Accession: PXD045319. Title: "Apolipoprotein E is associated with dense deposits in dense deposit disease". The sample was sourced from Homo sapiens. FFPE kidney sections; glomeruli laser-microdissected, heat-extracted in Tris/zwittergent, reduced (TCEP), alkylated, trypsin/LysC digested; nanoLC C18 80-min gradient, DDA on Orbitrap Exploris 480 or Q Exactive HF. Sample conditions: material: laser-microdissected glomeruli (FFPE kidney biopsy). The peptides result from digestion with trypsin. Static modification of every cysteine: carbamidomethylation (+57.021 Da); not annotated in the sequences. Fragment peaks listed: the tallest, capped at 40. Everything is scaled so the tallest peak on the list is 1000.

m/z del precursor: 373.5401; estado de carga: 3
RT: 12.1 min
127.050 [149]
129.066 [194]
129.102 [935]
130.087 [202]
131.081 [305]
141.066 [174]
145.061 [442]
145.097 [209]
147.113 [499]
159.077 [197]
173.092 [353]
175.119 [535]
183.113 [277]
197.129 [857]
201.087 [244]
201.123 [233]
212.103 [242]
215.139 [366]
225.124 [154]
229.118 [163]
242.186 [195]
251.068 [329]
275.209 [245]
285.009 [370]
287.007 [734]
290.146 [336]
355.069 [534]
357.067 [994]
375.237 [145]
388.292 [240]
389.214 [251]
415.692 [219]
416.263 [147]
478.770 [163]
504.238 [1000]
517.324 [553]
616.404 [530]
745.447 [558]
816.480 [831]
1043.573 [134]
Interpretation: GSGTAEVELKK
Assignment confidence: 99%
Modified residues: none | Molecular formula: C47H83N13O18 | Monoisotopic mass: 1117.5979 Da | Mass error: +0.5 ppm | Matched intensity: 32% | Bond coverage: 7 of 10 | From protein: Pyruvate kinase PKM (PKM, P14618) | Protein positions: 126-136
Explained peaks:
- y(1), 147.113
- y(2), 275.209
- y(3), 388.292
- y(5), 616.404
- y(6), 745.447
- y(7), 816.480
- b(2), 145.061
- y(1)-H2O, 129.102
- y(1)-NH3, 130.087
- y(9)-H2O++, 478.770
- y(10)-H2O, 1043.573
- b(2)-H2O, 127.050